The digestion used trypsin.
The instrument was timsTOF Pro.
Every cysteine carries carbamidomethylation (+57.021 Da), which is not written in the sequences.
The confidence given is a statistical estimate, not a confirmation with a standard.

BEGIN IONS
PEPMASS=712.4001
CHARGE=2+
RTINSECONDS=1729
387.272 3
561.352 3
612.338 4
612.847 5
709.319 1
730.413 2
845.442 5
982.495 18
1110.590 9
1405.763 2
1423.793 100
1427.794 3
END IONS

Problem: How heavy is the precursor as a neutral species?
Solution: In daltons, 1422.786, from (m/z − 1.00728) × 2.

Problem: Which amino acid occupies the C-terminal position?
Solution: R (arginine).

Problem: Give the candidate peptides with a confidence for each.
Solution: SILKHDVEDLVR
Assignment confidence: firm, 99%

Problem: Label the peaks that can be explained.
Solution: 387.272: y3 | 561.352: b5-H2O | 612.338: y10^2 | 730.413: y6 | 845.442: y7 | 982.495: y8 | 1110.590: y9 | 1423.793: precursor

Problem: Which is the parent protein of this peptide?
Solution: Transcription termination/antitermination protein NusA (nusA, A0A1M5G7I2), residues 384 to 395.

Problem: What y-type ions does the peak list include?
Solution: y3, y6, y7, y8, y9 and y10.